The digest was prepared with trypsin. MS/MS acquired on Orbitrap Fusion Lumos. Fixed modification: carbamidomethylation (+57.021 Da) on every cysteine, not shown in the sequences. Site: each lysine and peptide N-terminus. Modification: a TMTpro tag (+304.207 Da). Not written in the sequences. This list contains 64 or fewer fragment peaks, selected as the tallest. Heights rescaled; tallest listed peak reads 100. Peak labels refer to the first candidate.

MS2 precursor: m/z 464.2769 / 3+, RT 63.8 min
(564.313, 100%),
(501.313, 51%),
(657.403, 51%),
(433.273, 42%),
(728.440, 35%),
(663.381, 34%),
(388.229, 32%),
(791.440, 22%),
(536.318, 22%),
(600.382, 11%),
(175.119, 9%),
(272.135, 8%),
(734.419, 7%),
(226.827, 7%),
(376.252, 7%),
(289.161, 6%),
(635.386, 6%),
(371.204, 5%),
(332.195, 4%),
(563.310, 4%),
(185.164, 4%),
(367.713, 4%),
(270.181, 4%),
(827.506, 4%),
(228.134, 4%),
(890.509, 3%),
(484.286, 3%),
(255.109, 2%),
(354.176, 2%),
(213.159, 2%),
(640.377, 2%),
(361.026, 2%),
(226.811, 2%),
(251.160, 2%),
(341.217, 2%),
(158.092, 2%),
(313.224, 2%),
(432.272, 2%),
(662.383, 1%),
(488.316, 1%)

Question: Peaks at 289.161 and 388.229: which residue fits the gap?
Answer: Spacing 99.068 -> valine (V), residue mass 99.068.

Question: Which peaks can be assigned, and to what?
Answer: 175.119: y1 +R | 289.161: y2 +N | 388.229: y3 +V | 501.313: y4 +I | 251.160: y4^2+ | 600.382: y5 +V | 657.403: y6 +G | 728.440: y7 +A | 827.506: y8 +V | 376.252: b1 +A | 433.273: b2 +G | 564.313: b3 +M | 663.381: b4 +V | 734.419: b5 +A | 791.440: b6 +G | 890.509: b7 +V | 158.092: y1-NH3 | 272.135: y2-NH3 | 371.204: y3-NH3 | 484.286: y4-NH3 | 640.377: y6-NH3 | 536.318: a3 | 635.386: a4 | 185.164: int VI-CO | 213.159: int VI | 228.134: int VAG | 270.181: int GVI | 341.217: int AGVI

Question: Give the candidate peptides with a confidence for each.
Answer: {"AGMVAGVIVNR": "99%"}

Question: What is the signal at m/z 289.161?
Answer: At m/z 289.161 the ion is y2, which denotes the last 2 residues (NR), charge 1+.